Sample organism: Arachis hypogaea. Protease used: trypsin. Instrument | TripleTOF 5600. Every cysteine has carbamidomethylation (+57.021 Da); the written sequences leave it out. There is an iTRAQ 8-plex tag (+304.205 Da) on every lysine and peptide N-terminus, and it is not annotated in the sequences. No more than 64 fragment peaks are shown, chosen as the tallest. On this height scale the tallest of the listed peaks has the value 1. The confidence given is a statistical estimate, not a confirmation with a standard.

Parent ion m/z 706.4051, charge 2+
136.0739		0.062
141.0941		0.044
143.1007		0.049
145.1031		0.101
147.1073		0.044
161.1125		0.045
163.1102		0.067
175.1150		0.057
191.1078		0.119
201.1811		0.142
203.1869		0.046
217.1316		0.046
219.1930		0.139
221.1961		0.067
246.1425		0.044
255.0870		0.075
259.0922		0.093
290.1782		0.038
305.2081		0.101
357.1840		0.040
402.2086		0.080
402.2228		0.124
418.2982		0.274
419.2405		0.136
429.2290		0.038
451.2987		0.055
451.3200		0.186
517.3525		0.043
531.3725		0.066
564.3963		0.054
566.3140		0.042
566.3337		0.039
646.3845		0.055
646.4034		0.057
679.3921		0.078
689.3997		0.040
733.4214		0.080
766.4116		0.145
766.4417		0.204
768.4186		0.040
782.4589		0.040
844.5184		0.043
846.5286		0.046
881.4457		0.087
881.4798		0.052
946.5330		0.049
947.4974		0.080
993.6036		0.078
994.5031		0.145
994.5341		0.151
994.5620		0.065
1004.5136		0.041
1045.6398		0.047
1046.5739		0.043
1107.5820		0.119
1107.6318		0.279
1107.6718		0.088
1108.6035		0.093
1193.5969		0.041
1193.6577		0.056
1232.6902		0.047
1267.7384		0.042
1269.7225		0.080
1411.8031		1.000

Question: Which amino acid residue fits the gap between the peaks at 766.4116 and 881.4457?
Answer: Measured gap 115.0341 versus residue mass 115.0269: a match to aspartate (D).

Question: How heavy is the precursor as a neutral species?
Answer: 1410.796 Da, obtained as 2 × (m/z − 1.00728).

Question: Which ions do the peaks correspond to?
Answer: y3 +PFR = 419.2405, y4 +F = 566.3140, y5 +L = 679.3921, y6 +S = 766.4116, y7 +D = 881.4457, y8 +I = 994.5341, b1 +I = 418.2982, b2 +I = 531.3725, b3 +D = 646.4034, b5 +SL = 846.5286, b6 +F = 993.6036, y3-NH3 = 402.2086

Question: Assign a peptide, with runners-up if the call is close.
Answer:
- IIDSLFPFR [confident, 99%]

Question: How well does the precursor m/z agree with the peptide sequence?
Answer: The calculated m/z equals 706.4162; accordingly, the error equals -15.7 ppm.

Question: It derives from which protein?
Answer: Protein YIP (Ahy_A06g027407, A0A445CNK6), residues 101 to 109.

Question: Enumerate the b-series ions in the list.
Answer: b1, b2, b3, b5 and b6.